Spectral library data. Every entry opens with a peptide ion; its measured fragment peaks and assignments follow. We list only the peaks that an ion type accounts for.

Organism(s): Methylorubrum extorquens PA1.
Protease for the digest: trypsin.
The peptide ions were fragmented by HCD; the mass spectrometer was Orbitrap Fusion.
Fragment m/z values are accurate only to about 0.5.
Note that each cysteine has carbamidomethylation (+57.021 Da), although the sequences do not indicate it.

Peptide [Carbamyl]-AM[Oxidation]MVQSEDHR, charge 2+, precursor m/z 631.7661
175.21 10 y1
262.10 100 b2
312.32 51 y2
393.30 34 b3
427.30 10 y3
492.24 18 b4
501.41 22 y8++
556.42 17 y4
623.03 26 precursor-H2O++
643.38 37 y5
753.51 16 y6-H2O
771.45 60 y6
870.68 28 y7
871.50 10 y7 isotope
983.62 9 y8-H2O
1001.54 21 y8
Estimated confidence: probable, 85%

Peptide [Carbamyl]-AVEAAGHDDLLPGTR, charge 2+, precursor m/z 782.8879
175.10 11 y1
214.14 19 b2
343.26 29 b3
413.43 11 y4-NH3
414.37 34 b4
430.31 100 y4
431.23 11 y4 isotope
485.29 10 b5
540.85 14 y10++
543.50 18 y5
576.52 26 y11++
611.98 29 y12++
656.55 24 y6
676.50 37 y13++
679.36 8 b7
726.10 24 y14++
771.52 12 y7
794.52 9 b8
886.62 23 y8
1022.54 9 b10
1023.57 18 y9
1080.58 48 y10
1081.71 11 y10 isotope
1135.78 24 b11
1151.69 37 y11
1222.80 11 y12
Estimated confidence: probable, 85%

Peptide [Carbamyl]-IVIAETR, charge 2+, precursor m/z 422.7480
129.14 100 a1
157.00 70 b1
175.11 11 y1
256.24 17 b2
259.11 6 y2-NH3
276.21 38 y2
405.21 15 y3
476.36 48 y4
477.35 16 y4 isotope
569.56 24 b5
572.39 7 y5-NH3
589.43 65 y5
688.58 32 y6
689.66 8 y6 isotope
Estimated confidence: probable, 85%